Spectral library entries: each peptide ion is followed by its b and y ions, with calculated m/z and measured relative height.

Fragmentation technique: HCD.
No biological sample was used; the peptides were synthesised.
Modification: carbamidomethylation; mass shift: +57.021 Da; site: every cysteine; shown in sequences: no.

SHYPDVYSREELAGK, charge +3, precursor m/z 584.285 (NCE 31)
147.113,10.0 y1; 204.134,19.0 y2; 225.098,98.0 b2; 275.171,9.0 y3; 388.162,46.0 b3; 517.298,1.0 y5; 526.772,1.0 y9^2; 576.306,24.0 y10^2; 600.241,3.0 b5; 633.820,5.0 y11^2;
646.341,1.0 y6; 682.346,100.0 y12^2; 699.310,2.0 b6; 738.841,4.0 b12^2; 763.878,75.0 y13^2; 774.360,3.0 b13^2; 802.871,3.0 b14^2; 889.474,5.0 y8; 1052.537,7.0 y9; 1151.605,2.0 y10;
1266.632,5.0 y11

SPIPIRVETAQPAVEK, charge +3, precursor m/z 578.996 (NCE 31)
147.113,4.0 y1; 185.092,13.0 b2; 276.155,5.0 y2; 298.176,5.0 b3; 375.224,3.0 y3; 532.809,2.0 b10^2; 543.314,10.0 y5; 670.880,2.0 y12^2; 671.372,2.0 y6; 719.407,100.0 y13^2;
775.949,17.0 y14^2; 824.475,2.0 y15^2; 843.457,1.0 y8; 1064.610,2.0 b10

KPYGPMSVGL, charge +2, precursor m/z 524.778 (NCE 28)
132.102,38.0 y1; 189.123,100.0 y2; 226.155,7.0 b2; 288.192,9.0 y3; 375.224,2.0 y4; 381.186,6.0 b7^2; 389.218,7.0 b3; 430.720,2.0 b8^2; 446.240,4.0 b4; 459.231,4.0 b9^2;
603.317,2.0 y6; 660.339,2.0 y7; 674.333,19.0 b6; 761.365,61.0 b7; 823.402,1.0 y8; 860.433,98.0 b8; 917.455,43.0 b9